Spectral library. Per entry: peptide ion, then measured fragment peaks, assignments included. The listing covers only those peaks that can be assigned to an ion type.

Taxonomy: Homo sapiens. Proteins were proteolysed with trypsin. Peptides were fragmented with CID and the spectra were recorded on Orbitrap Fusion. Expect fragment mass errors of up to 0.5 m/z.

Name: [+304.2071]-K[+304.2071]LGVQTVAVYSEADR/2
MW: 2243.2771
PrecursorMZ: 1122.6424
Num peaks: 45
361.09 10 y3
577.39 18 y5
668.04 7 b7²⁺
703.53 26 b8²⁺
709.42 17 a1
737.56 80 b1
740.32 48 y6
753.06 16 b9²⁺
839.34 18 y7
840.22 8 y7 M+1
850.55 48 b2
851.40 16 b2 M+1
907.69 21 b3
910.41 53 y8
911.51 10 y8 M+1
978.76 23 a4
1006.75 50 b4
1007.84 18 b4 M+1
1009.48 28 y9
1035.70 27 b14²⁺
1110.54 33 y10
1111.62 12 y10 M+1
1113.87 71 prec-H2O²⁺
1134.79 25 b5
1220.68 8 y11-H2O
1221.58 15 y11-NH3
1222.69 7 y11-NH3 M+1
1236.00 12 b6
1238.64 66 y11
1239.65 7 y11 M+1
1334.84 48 b7
1335.80 9 b7 M+1
1337.76 13 y12
1394.70 80 y13
1395.78 45 y13 M+1
1405.95 40 b8
1406.95 17 b8 M+1
1505.03 71 b9
1505.98 21 b9 M+1
1507.81 100 y14
1508.78 37 y14 M+1
1668.01 22 b10
1754.97 9 b11
1884.14 29 b12
1885.16 9 b12 M+1
Estimated probability: 99%

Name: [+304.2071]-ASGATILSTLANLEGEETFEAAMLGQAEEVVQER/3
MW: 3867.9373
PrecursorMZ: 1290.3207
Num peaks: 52
432.24 14 y3
531.32 13 y4
630.43 11 y5
759.53 20 y6
805.56 16 b6
888.54 17 y7
918.63 21 b7
919.62 7 b7 M+1
959.56 26 y8
960.56 10 y8 M+1
1005.61 10 b8
1023.28 6 b18-H2O²⁺
1087.61 19 y9
1088.59 14 y9 M+1
1096.87 23 b19-H2O²⁺
1106.70 8 b9
1144.65 100 y10
1145.63 39 y10 M+1
1161.42 8 b20-H2O²⁺
1170.35 10 b20²⁺
1196.92 8 b21-H2O²⁺
1201.78 14 b10-H2O
1205.96 25 b21²⁺
1219.77 16 b10
1220.75 7 b10 M+1
1232.40 13 b22-H2O²⁺
1241.10 36 b22²⁺
1257.68 34 y11
1258.73 16 y11 M+1
1306.99 25 b23²⁺
1363.55 32 b24²⁺
1388.74 25 y12
1389.75 17 y12 M+1
1392.02 8 b25²⁺
1404.80 14 b12
1405.83 8 b12 M+1
1459.82 14 y13
1460.82 10 y13 M+1
1491.60 39 b27²⁺
1517.93 21 b13
1518.88 10 b13 M+1
1530.86 14 y14
1531.85 7 y14 M+1
1646.94 28 b14
1647.97 14 b14 M+1
1659.83 8 y15
1661.00 10 b30-H2O²⁺
1670.22 22 b30²⁺
1719.69 30 b31²⁺
1832.97 10 b16
1833.97 6 b16 M+1
1962.02 7 b17
Estimated probability: 99%

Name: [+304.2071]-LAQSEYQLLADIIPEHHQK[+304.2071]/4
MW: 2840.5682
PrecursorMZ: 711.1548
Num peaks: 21
451.37 9 y1
489.35 6 b2
499.00 22 b6²⁺
540.22 50 y6²⁺
596.98 38 y7²⁺
616.42 12 y13³⁺
619.56 100 b8²⁺
653.55 28 y8²⁺
676.03 43 b9²⁺
704.59 3 b4
746.61 94 y10²⁺
769.00 5 b11²⁺
802.96 28 y11²⁺
833.55 20 b5
834.48 8 b5 M+1
859.87 18 y12²⁺
923.87 3 y13²⁺
996.61 5 b6
1079.68 3 y6
1124.69 8 b7
1237.74 3 b8
Estimated probability: 99%

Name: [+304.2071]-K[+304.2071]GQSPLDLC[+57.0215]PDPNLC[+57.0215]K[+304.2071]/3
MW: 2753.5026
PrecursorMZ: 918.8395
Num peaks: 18
451.32 32 y1
611.27 18 y2
654.21 13 y8²⁺
667.95 85 b7²⁺
724.58 38 y3 or b8²⁺
804.64 100 b9²⁺
853.44 89 b10²⁺
901.55 30 b11-H2O²⁺
910.51 70 b11²⁺
935.48 69 y5
936.54 26 y5 M+1
1009.55 12 b4 or y15²⁺
1072.65 9 b14²⁺
1147.66 47 y7
1148.66 20 y7 M+1
1152.75 37 b15²⁺
1420.75 11 y9
1421.74 12 y9 M+1
Estimated probability: 99%

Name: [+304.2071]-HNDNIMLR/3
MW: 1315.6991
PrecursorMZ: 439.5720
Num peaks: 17
175.11 4 y1
278.62 12 b2²⁺
288.18 4 y2
336.12 39 b3²⁺
393.34 35 b4²⁺
414.29 9 a1
419.27 33 y3
420.26 7 y3 M+1
433.87 100 prec-H2O³⁺
449.89 13 b5²⁺
532.32 12 y4
533.36 3 y4 M+1
646.41 21 y5
647.41 6 y5 M+1
761.41 6 y6
762.42 2 y6 M+1
875.51 3 y7
Estimated probability: 99%